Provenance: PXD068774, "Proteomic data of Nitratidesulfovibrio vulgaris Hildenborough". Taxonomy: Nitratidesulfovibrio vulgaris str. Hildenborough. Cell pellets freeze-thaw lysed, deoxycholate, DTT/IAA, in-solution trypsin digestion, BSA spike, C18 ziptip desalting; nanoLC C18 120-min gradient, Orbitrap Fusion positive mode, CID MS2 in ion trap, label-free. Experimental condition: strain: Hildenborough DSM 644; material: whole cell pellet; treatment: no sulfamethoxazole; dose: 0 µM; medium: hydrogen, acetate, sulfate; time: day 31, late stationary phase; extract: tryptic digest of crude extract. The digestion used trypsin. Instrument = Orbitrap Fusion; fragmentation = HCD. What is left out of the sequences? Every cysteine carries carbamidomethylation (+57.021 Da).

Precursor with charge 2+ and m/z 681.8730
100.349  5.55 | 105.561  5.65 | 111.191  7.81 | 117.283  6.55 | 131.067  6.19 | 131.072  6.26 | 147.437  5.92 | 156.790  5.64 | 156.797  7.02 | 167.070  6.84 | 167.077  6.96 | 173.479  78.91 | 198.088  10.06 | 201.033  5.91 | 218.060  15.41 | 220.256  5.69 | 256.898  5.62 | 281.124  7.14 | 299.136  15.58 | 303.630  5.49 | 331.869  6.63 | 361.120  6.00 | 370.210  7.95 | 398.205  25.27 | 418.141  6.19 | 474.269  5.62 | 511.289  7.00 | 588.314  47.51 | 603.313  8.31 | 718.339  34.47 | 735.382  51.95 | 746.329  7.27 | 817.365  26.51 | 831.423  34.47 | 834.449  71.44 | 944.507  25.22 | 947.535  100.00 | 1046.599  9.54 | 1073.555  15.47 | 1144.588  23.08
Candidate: AGTSVIVFPQSTR
Posterior probability: 90%
Other possibilities: none found
Mods: none
Calculated monoisotopic mass: 1361.7303 Da
Precursor mass error: +0.8 ppm
Intensity explained: 45%
From protein: 1-acyl-sn-glycerol-3-phosphate acyltransferase, putative (DVU_1688, Q72BE8)
Neutral mass: 1361.731 Da
Residues whose order the peaks leave open: A1-S4, P9-R13
What each peak is: [(299.14, "b(4)-H2O"), (398.21, "b(5)-H2O"), (474.27, "y(8)²⁺"), (511.29, "b(6)-H2O"), (588.31, "y(5)"), (735.38, "y(6)"), (834.45, "y(7)"), (947.54, "y(8)"), (1046.60, "y(9)")]
Further peaks fit a co-eluting peptide: GCAELIDEGELR/2 at m/z 681.32, with b(2) 218.06, b(4) 418.14, y(5) 603.31, y(6) 718.34, y(7) 831.42, y(8) 944.51, y(9) 1073.56, y(10) 1144.59